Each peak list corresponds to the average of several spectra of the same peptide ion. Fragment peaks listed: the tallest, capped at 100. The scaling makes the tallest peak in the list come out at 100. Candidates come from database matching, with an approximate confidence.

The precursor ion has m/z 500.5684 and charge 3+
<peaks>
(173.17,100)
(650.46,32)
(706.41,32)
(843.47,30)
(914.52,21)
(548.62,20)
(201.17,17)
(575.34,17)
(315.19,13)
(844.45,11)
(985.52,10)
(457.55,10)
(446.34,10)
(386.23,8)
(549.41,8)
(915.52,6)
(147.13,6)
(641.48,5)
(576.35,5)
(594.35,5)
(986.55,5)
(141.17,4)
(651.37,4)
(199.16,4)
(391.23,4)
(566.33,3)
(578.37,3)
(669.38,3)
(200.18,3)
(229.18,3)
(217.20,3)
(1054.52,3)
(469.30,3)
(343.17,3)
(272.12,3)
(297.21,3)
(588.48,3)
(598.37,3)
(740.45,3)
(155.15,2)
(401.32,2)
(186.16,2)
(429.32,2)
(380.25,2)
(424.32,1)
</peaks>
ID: SLADQAAHMEAEAR
ID confidence: 0.99
Formula: C60H98N20O23S
Calculated monoisotopic mass: 1498.6834 Da
Explained intensity: 78%
Order taken from the database: S1-L2, D4-Q5, A11-R14
Interpreted peaks: 446.34: y4 | 575.34: y5 | 706.41: y6 | 843.47: y7 | 914.52: y8 | 457.55: y8^2 | 985.52: y9 | 650.46: y12^2 | 201.17: b2 | 272.12: b3 | 1054.52: b10 | 229.18: y2-17 | 548.62: y10-18^2 | 641.48: y12-18^2 | 173.17: a2 | 576.35: y5 isotope | 844.45: y7 isotope | 915.52: y8 isotope | 986.55: y9 isotope

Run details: This one is from Zea mays. Ions fragmented via HCD. Fragment masses are of low resolution, good to about 0.5 m/z.